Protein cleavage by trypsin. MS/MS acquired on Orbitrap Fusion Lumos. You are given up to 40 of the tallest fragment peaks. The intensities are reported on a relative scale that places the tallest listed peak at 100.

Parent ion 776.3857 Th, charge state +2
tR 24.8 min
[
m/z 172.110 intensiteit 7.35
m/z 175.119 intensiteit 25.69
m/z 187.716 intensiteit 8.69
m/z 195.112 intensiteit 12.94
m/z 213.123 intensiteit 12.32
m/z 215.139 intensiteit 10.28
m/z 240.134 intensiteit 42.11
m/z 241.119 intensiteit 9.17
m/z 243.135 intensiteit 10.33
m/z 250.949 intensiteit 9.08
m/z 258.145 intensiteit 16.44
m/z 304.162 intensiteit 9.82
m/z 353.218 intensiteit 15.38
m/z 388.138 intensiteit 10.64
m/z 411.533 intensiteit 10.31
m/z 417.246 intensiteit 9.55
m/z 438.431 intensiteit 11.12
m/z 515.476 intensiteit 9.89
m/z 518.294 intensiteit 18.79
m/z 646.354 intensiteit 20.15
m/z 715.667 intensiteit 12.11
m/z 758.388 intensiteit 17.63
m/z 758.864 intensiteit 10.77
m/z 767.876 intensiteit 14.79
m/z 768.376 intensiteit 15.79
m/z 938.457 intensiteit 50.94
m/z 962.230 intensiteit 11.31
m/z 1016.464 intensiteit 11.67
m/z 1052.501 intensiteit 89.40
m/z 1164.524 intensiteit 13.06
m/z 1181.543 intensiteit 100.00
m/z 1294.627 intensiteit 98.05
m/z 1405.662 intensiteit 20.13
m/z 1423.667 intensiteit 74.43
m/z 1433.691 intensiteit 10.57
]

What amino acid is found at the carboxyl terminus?
Arginine [R].

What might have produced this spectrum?
#1 KEIENYEQTLER: 99%

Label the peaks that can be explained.
175.119 -> y1, 215.139 -> internal TL, 240.134 -> b2-H2O, 241.119 -> b2-NH3, 243.135 -> internal EI, 258.145 -> b2, 304.162 -> y2, 353.218 -> b3-H2O, 417.246 -> y3, 518.294 -> y4, 646.354 -> y5, 767.876 -> prec-NH3^2, 768.376 -> prec-NH3^2 M+1, 938.457 -> y7, 1016.464 -> b8-H2O, 1052.501 -> y8, 1164.524 -> y9-NH3, 1181.543 -> y9, 1294.627 -> y10, 1405.662 -> y11-H2O, 1423.667 -> y11

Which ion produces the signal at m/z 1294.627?
It is y10 at m/z 1294.627: the last 10 residues (IENYEQTLER), charge 1+.